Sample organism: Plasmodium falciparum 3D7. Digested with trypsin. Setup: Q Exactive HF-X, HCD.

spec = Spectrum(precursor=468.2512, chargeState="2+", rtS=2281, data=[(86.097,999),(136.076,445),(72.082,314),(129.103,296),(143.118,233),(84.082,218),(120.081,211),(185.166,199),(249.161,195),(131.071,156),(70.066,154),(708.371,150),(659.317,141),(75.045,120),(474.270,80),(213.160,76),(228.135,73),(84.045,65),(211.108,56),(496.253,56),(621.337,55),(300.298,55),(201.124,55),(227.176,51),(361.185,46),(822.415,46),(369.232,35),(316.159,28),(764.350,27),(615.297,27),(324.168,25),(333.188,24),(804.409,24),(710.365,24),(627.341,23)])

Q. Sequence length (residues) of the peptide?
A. A total of 8 residues.

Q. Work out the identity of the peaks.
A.
imm(L/I)	86.10
imm(F)	120.08
y6	708.37
y4	474.27
b2	228.14
imm(E-H2O)	84.05
b2-NH3	211.11
y5	621.34
y3	361.19
y7	822.42
y7-H2O	804.41

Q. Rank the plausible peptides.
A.
1. INSFIEGR: secure

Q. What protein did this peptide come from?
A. Uncharacterized protein (PF3D7_1324100, Q8IE76), residues 243 to 250.

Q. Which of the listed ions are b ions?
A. b2.